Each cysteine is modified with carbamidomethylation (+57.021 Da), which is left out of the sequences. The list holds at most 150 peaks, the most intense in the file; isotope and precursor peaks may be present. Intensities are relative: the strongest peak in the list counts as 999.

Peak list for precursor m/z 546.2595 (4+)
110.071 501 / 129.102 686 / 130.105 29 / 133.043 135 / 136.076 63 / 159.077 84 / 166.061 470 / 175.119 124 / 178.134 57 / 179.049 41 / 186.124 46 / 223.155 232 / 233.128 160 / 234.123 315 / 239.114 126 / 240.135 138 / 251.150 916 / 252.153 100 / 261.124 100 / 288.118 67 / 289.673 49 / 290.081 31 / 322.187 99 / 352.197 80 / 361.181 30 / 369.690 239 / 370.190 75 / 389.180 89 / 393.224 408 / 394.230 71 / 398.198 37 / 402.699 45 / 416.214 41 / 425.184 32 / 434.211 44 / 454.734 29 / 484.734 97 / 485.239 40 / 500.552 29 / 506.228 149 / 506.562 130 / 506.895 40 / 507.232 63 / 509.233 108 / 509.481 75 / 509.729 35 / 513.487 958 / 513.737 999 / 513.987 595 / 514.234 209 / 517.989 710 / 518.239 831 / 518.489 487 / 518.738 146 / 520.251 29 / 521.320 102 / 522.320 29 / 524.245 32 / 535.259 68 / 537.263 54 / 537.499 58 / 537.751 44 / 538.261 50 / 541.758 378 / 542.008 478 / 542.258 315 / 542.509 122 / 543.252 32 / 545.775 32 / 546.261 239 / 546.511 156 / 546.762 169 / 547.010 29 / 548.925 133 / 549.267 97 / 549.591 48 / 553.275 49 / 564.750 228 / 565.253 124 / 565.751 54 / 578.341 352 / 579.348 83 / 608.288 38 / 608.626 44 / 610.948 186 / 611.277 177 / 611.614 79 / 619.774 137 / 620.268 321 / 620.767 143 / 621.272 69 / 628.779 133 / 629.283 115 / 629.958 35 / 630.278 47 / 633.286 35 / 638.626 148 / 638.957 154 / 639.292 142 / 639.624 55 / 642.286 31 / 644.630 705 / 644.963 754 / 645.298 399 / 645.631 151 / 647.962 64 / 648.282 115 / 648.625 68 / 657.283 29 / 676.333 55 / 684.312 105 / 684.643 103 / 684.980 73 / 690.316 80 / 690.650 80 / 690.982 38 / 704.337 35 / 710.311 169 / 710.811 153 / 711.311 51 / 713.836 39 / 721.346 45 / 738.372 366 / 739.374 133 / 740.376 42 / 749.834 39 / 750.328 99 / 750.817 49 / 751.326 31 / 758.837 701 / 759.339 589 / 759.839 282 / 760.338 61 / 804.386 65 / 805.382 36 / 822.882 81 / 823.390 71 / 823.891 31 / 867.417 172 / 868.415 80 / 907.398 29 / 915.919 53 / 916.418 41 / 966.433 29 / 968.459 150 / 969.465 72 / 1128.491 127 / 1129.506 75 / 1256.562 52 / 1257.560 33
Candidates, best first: {"IHTGEKPYQCTECGKAFR": "confident"}
Chemical formula: C93H144N28O29S2
Precursor mass error: -0.3 ppm
Bonds covered: 16 of 17
Precursor neutral mass: 2181.009 Da
Residues the ladder does not order: G4-E5
Annotated peaks:
110.071,H immonium
133.043,C(cam) immonium
136.076,Y immonium
159.077,internal TG
175.119,y(1)+
186.124,internal GK
223.155,a(2)+
233.128,internal PY-CO
239.114,internal HT
251.150,b(2)+
252.153,b(2)+ M+1
261.124,internal PY
288.118,internal TGE
289.673,y(5)++
290.081,internal EC
322.187,y(2)+
352.197,b(3)+
369.690,y(6)++
370.190,y(6)++ M+1
389.180,internal PYQ
393.224,y(3)+
394.230,y(3)+ M+1
416.214,internal TGEK
434.211,y(7)++
454.734,b(8)-H2O++
484.734,y(8)++
485.239,y(8)++ M+1
506.228,y(12)+++
506.562,y(12)+++ M+1
506.895,y(12)+++ M+2
507.232,y(12)+++ M+3
517.989,y(17)++++
518.239,y(17)++++ M+1
518.489,y(17)++++ M+2
518.738,y(17)++++ M+3
520.251,b(5)-H2O+
521.320,y(4)+
522.320,y(4)+ M+1
541.758,parent-H2O++++
542.008,parent-NH3++++
542.258,parent-NH3++++ M+1
542.509,parent-NH3++++ M+2
546.261,parent++++
546.511,parent++++ M+1
546.762,parent++++ M+2
547.010,parent++++ M+3
548.925,y(13)+++
564.750,y(9)++
565.253,y(9)++ M+1
565.751,y(9)++ M+2
578.341,y(5)+
579.348,y(5)+ M+1
610.948,y(15)+++
619.774,y(10)-H2O++
620.268,y(10)-NH3++
620.767,y(10)-NH3++ M+1
621.272,y(10)-NH3++ M+2
628.779,y(10)++
629.283,y(10)++ M+1
644.630,y(16)+++
644.963,y(16)+++ M+1
645.298,y(16)+++ M+2
645.631,y(16)+++ M+3
690.316,y(17)+++
690.650,y(17)+++ M+1
690.982,y(17)+++ M+2
710.311,y(11)++
710.811,y(11)++ M+1
711.311,y(11)++ M+2
721.346,y(6)-NH3+
738.372,y(6)+
739.374,y(6)+ M+1
740.376,y(6)+ M+2
749.834,y(12)-H2O++
750.328,y(12)-NH3++
758.837,y(12)++
759.339,y(12)++ M+1
759.839,y(12)++ M+2
760.338,y(12)++ M+3
822.882,y(13)++
823.390,y(13)++ M+1
823.891,y(13)++ M+2
867.417,y(7)+
868.415,y(7)+ M+1
907.398,y(15)-NH3++
915.919,y(15)++
916.418,y(15)++ M+1
966.433,y(16)++
968.459,y(8)+
969.465,y(8)+ M+1
1128.491,y(9)+
1256.562,y(10)+
1257.560,y(10)+ M+1

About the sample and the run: Sample details: run type: standard. Fragmentation used: HCD. Material: synthetic peptides.